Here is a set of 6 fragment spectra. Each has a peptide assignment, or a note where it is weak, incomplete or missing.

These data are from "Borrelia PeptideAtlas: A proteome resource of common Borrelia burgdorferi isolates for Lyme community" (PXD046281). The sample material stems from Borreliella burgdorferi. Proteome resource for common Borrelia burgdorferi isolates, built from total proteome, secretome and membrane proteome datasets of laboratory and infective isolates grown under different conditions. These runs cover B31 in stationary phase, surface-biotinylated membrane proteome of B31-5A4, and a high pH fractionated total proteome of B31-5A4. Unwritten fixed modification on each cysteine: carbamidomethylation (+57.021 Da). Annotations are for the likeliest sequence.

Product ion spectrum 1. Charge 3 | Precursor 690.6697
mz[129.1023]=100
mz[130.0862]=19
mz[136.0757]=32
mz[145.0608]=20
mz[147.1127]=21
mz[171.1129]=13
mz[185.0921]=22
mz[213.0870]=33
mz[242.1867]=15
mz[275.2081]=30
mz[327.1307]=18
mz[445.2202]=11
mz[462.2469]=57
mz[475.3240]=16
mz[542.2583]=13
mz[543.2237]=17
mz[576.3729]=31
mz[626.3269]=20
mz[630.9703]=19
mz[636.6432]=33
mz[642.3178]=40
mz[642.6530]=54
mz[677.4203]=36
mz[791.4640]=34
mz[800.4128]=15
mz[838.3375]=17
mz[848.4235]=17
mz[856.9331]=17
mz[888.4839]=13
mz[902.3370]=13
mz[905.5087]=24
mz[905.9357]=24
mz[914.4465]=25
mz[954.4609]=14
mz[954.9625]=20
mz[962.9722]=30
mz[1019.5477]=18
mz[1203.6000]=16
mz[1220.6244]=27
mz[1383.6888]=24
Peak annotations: 147.1127 = y1, 275.2081 = y2, 475.3240 = y4, 576.3729 = y5, 677.4203 = y6, 791.4640 = y7, 905.5087 = y8, 1019.5477 = y9, 1220.6244 = y11, 1383.6888 = y12, 856.9331 = y15 2+, 914.4465 = y16 2+, 962.9722 = y17 2+, 642.3178 = y17 3+, 129.1023 = y1-H2O, 130.0862 = y1-NH3, 888.4839 = y8-NH3, 1203.6000 = y11-NH3, 848.4235 = y15-NH3 2+, 905.9357 = y16-NH3 2+, 954.4609 = y17-NH3 2+, 185.0921 = internal PD-CO, 213.0870 = internal PD, 242.1867 = internal LK, 327.1307 = internal PDN, 542.2583 = internal PDNSK, 136.0757 = Imm-Y, 642.6530 = y17 3+ isotope, 954.9625 = y17-NH3 2+ isotope
Peptide call: (ac)-TPDNSKYSNNNNTTSLKK with an M+2 precursor (0.99)
Modified residues: acetylation on the N-terminus
Order not shown by the fragments: N4-K6, S8-N9, S15-L16

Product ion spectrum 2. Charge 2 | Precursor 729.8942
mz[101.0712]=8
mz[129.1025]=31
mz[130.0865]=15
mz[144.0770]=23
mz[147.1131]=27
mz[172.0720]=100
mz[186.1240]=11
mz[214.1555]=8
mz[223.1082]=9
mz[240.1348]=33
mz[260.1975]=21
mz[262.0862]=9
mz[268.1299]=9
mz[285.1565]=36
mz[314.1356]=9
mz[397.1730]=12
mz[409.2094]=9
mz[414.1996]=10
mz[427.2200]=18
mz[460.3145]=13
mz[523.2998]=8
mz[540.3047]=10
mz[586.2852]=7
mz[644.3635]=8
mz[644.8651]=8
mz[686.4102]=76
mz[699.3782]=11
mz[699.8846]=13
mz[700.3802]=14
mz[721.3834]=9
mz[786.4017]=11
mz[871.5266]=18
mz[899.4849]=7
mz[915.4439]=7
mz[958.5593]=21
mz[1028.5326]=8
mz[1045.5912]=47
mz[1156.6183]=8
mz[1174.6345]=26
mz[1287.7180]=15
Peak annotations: 147.1131 = y1, 260.1975 = y2, 460.3145 = y4, 686.4102 = y6, 871.5266 = y8, 958.5593 = y9, 1045.5912 = y10, 523.2998 = y10 2+, 1174.6345 = y11, 1287.7180 = y12, 644.3635 = y12 2+, 129.1025 = y1-H2O, 130.0865 = y1-NH3, 1156.6183 = y11-H2O, 721.3834 = precursor-NH3 2+, 186.1240 = internal GK, 314.1356 = internal PES, 427.2200 = internal PESI, 540.3047 = internal PESII, 644.8651 = y12 2+ isotope
Peptide call: (ac)-Q(deam)LESSGKPESIIK (0.80); (ac)-QLESSGKPESIIK with an M+1 precursor (0.10)

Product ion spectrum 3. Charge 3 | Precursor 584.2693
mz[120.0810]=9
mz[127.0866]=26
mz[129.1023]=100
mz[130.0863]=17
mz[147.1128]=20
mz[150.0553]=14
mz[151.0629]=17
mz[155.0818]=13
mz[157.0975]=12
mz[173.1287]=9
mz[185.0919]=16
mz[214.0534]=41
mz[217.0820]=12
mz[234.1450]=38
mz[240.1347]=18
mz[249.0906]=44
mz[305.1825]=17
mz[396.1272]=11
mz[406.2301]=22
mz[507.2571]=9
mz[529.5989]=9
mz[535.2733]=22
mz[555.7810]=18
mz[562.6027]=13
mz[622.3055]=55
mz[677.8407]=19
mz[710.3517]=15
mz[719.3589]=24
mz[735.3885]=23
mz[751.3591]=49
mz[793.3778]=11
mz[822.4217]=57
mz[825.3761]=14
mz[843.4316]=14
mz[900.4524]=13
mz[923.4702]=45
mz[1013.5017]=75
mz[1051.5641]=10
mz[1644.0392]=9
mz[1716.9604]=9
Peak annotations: 147.1128 = y1, 234.1450 = y2, 305.1825 = y3, 406.2301 = y4, 535.2733 = y5, 622.3055 = y6, 735.3885 = y7, 822.4217 = y8, 923.4702 = y9, 1051.5641 = y10, 677.8407 = y13 2+, 751.3591 = y14 2+, 249.0906 = b2, 396.1272 = b3, 129.1023 = y1-H2O, 130.0863 = y1-NH3, 719.3589 = y14-CH4SO 2+, 185.0919 = b2-CH4SO, 562.6027 = precursor-CH4SO 3+, 217.0820 = internal SE
Peptide call: TM(ox)M(ox)SSEKTSLSETASK with an M+1 precursor (0.99)
Modified residues: oxidation on M2 and oxidation on M3
Order not shown by the fragments: T1-M2, S4-E6

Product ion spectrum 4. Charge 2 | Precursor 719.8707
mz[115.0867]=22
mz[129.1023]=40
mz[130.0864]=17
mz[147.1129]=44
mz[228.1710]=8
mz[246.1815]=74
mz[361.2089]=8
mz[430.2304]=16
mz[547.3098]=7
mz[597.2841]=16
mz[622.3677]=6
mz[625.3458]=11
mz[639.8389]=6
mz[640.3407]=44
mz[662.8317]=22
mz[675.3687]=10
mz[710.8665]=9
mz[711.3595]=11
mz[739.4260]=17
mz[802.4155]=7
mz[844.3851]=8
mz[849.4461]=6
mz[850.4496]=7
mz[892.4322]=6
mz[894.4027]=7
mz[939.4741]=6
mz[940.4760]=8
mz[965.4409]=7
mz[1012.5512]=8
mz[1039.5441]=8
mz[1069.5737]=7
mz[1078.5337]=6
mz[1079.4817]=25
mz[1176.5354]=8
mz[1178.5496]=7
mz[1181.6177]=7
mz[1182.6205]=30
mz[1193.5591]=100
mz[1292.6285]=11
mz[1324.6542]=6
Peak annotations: none
Peptide call: no reliable match

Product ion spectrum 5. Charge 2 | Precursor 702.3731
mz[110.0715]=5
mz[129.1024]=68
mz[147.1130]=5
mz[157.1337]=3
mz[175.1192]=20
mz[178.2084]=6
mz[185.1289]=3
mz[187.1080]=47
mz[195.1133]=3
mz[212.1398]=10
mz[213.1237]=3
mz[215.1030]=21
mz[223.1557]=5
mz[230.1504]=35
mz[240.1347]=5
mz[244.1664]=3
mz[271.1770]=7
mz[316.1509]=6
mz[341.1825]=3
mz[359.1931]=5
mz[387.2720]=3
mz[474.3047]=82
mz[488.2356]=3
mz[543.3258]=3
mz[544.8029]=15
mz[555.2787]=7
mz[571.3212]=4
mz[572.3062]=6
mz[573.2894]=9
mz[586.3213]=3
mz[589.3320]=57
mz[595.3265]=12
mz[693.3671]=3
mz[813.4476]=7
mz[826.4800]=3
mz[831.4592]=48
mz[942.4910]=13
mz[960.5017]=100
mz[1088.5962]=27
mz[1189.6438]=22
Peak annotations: 175.1192 = y1, 387.2720 = y3, 474.3047 = y4, 589.3320 = y5, 831.4592 = y7, 960.5017 = y8, 1088.5962 = y9, 544.8029 = y9 2+, 1189.6438 = y10, 595.3265 = y10 2+, 215.1030 = b2, 316.1509 = b3, 573.2894 = b5, 271.1770 = y2-NH3, 571.3212 = y5-H2O, 572.3062 = y5-NH3, 813.4476 = y7-H2O, 942.4910 = y8-H2O, 586.3213 = y10-H2O 2+, 555.2787 = b5-H2O, 187.1080 = a2, 693.3671 = precursor-H2O 2+, 212.1398 = internal TK-H2O, 230.1504 = internal TK, 341.1825 = internal TKE-H2O, 359.1931 = internal TKE, 488.2356 = internal TKEE
Peptide call: DVTKEEIN(deam)SVLR (0.99)
Modified residues: deamidation on N8
Mass error: +0.9 ppm
Order not shown by the fragments: D1-V2, E6-I7, V10-L11

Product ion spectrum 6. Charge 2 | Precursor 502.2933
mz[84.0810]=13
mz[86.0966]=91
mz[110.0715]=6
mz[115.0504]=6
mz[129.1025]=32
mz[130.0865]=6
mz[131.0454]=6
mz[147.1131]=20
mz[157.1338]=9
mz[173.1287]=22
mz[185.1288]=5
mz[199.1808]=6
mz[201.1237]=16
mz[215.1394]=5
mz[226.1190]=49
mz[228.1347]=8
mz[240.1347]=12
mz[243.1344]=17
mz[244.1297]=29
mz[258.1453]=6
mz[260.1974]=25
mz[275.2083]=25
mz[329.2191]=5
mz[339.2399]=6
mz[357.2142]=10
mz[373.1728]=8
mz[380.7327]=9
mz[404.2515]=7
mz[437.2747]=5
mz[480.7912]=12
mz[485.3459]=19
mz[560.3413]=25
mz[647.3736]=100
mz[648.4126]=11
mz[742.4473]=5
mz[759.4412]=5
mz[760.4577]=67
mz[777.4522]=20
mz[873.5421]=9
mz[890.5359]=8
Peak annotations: 147.1131 = y1, 275.2083 = y2, 404.2515 = y3, 647.3736 = y5, 760.4577 = y6, 380.7327 = y6 2+, 873.5421 = y7, 437.2747 = y7 2+, 243.1344 = b2, 129.1025 = y1-H2O, 130.0865 = y1-NH3, 742.4473 = y6-H2O, 215.1394 = a2, 240.1347 = internal KE-H2O, 244.1297 = internal N(deam)K, 258.1453 = internal KE, 357.2142 = internal IN(deam)K, 373.1728 = internal N(deam)KE, 84.0810 = Imm-K-NH3, 86.0966 = Imm-L/I
Peptide call: EIIN(deam)KEKK with an M+1 precursor (0.90)
Modified residues: deamidation on N4
Order not shown by the fragments: N4-K5